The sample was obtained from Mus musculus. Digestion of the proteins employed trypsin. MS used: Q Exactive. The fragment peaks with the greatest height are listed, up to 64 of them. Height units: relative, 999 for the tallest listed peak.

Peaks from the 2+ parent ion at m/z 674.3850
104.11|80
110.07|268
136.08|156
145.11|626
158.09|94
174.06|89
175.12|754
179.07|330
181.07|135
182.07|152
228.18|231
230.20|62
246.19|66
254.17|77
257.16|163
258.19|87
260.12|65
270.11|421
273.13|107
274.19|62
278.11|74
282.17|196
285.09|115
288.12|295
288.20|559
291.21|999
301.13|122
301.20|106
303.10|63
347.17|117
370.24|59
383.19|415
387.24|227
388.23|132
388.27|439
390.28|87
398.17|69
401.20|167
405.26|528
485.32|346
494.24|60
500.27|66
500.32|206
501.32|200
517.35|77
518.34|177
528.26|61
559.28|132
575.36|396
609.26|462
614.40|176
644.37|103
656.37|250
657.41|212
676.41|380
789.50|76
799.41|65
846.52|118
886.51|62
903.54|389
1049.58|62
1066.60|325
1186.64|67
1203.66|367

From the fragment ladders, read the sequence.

The 2+ precursor ion, m/z 674.3850, has neutral mass 1346.755 Da.

In the y series, reading runs from the C-terminus and begins at water plus a proton (19.018):
y1 291.21: +272.19 = K(+144.10)
y2 405.26: +114.05 = N
y3 518.34: +113.08 = L/I
y4 575.36: +57.02 = G
y5 676.41: +101.05 = T
y6 789.50: +113.09 = L/I
y7 846.52: +57.02 = G
y8 903.54: +57.02 = G
y9 1066.60: +163.06 = Y
What is left from the last y ion to MH+: 281.16 = H with the terminal +144.10

b series, N-terminal residue first, counted from a proton (1.007):
b1 282.17: +281.16 = H with the terminal +144.10
b? 559.28: +277.11 = a gap consistent with N + Y

Match = [+144.1021]-HYGGLTGLNK[+144.1021], mass (calc.) = 1346.755 Da. Caveat: nothing in these steps tells L from I.

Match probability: 0.99
Assignments: 110.07 imm H; 136.08 imm Y; 145.11 cleaved tag; 254.17 a1; 274.19 y1-17; 278.11 YGG internal; 282.17 b1; 291.21 y1; 388.23 y2-17; 405.26 y2; 501.32 y3-17; 518.34 y3; 559.28 b4; 575.36 y4; 676.41 y5; 789.50 y6; 846.52 y7; 886.51 y8-17; 903.54 y8; 1049.58 y9-17; 1066.60 y9